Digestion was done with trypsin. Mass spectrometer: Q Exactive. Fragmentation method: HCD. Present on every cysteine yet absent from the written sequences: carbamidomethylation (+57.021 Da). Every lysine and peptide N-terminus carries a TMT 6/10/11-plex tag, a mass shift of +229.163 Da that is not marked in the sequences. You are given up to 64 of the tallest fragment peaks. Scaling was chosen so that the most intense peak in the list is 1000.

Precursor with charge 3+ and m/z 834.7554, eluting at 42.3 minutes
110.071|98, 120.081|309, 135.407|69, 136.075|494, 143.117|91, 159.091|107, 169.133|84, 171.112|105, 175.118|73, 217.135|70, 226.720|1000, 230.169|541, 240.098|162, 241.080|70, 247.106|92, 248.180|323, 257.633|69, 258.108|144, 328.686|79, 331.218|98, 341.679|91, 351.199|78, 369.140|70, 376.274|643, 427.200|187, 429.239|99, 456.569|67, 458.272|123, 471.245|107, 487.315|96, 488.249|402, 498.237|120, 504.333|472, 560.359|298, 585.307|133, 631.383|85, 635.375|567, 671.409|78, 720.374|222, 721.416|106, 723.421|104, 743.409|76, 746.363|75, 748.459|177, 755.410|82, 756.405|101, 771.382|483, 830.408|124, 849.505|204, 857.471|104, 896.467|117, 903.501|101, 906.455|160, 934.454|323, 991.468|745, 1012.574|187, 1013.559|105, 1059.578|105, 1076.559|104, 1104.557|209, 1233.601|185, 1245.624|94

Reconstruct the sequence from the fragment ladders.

Converting the precursor at m/z 834.7554 (3+) to neutral mass gives 2501.244 Da.

y series | from C-terminus | start H2O + H+ (19.018):
y1 376.274: +357.256 = K(+229.16)
y2 504.333: +128.059 = Q
y3 635.375: +131.042 = M
y4 748.459: +113.084 = L/I
y5 849.505: +101.046 = T
y6 1012.574: +163.069 = Y
Last y ion to MH+: 1489.68 = a gap, left open

b ladder, read from the N-terminal end, beginning with a proton (1.007):
b2 488.249: +487.242 = maybe E + E, after taking off the terminal +229.16
b3 585.307: +97.058 = P
b4 771.382: +186.075 = W
b5 934.454: +163.072 = Y
b6 991.468: +57.014 = G
b7 1104.557: +113.089 = L/I
b8 1233.601: +129.044 = E

The complement of y 1012.574 lies 257.08 from b 1233.601: a gap, perhaps C(+57.02) + P, or E + Q

Putting the steps together: [487.242 Da]PWYGLE[257.08 Da]YTLMQK. This is not a full sequence. L is written for L/I.

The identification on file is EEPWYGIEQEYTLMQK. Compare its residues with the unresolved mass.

487.242 = (tmt)-EE (calculated 487.248)
257.08 = QE (calculated 257.101)
Total: 2501.255 Da calculated, 2501.244 Da from the precursor.

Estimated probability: 0.99
Peak assignments: 136.075 [imm(Y)]; 143.117 [int. GI-CO]; 159.091 [imm(W)]; 171.112 [int. GI]; 230.169 [intact tag]; 240.098 [int. EQ-H2O]; 258.108 [int. EQ]; 331.218 [a1]; 376.274 [y1]; 487.315 [y2-NH3]; 488.249 [b2]; 504.333 [y2]; 585.307 [b3]; 635.375 [y3]; 748.459 [y4]; 756.405 [y10²⁺]; 771.382 [b4]; 849.505 [y5]; 906.455 [a5]; 934.454 [b5]; 991.468 [b6]; 1012.574 [y6]; 1076.559 [a7]; 1104.557 [b7]; 1233.601 [b8]